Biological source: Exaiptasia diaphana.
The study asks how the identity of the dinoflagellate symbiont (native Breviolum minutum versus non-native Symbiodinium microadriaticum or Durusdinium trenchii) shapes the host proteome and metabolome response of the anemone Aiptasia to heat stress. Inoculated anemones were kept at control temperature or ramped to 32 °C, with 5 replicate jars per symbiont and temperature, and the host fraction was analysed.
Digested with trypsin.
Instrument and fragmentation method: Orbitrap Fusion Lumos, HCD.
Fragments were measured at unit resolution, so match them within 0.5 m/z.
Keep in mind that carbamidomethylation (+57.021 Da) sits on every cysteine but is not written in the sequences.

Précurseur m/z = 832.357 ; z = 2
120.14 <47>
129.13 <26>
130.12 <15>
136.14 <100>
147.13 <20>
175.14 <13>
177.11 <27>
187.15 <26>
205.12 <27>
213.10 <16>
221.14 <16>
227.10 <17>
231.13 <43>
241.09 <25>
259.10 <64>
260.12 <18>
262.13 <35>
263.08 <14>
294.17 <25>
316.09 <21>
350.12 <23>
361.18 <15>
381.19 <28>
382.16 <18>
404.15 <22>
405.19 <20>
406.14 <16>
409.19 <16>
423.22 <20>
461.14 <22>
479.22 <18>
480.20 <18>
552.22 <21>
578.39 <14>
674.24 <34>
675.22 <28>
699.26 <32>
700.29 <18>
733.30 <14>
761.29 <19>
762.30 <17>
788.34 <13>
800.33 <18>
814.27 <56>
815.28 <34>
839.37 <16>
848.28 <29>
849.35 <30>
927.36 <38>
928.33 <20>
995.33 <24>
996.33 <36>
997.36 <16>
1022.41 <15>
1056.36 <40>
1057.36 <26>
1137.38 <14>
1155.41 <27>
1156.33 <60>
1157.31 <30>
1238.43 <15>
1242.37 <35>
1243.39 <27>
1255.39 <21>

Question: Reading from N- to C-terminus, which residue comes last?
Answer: K = lysine.

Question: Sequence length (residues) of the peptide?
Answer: 13 residues in total.

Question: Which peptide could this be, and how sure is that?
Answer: EEYGEEIDFEEFK - confident, 99%

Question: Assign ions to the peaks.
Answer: 147.13: y1, 294.17: y2, 423.22: y3, 552.22: y4, 699.26: y5, 814.27: y6, 927.36: y7, 1056.36: y8, 1242.37: y10, 259.10: b2, 479.22: b4, 241.09: b2-H2O, 404.15: b3-H2O, 461.14: b4-H2O, 231.13: a2, 120.14: F immonium, 136.14: Y immonium, 700.29: y5 13C, 815.28: y6 13C, 928.33: y7 13C, 1057.36: y8 13C, 1243.39: y10 13C

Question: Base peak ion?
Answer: Assignment for m/z 136.14: Y immonium, i.e. the immonium ion of tyrosine.